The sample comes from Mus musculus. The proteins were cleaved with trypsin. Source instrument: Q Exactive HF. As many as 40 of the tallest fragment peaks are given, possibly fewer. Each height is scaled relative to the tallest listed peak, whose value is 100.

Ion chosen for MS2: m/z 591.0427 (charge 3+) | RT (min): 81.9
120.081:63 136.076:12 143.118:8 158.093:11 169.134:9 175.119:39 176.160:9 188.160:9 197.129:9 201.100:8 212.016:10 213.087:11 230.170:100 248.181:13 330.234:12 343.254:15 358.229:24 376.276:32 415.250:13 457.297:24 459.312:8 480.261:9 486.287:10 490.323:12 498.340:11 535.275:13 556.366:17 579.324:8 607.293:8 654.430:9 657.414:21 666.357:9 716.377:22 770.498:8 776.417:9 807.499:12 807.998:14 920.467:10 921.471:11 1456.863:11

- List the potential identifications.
  [+229.1629]-QVVTLLNELK[+229.1629]R (confidence 99%)

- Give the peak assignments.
  y1-NH3 158.09 | y1 175.12 | tag ion 230.17 | a1 330.23 | b1 358.23 | b2 457.30 | b3 556.37 | b4 657.41 | b5 770.50
Further peaks fit a co-eluting peptide: [+229.1629]-ANATEFGLASGVFTR (3+), giving b2 415.25 | b3 486.29 | y5 579.32 | y6 666.36 | b5 716.38 | b7 920.47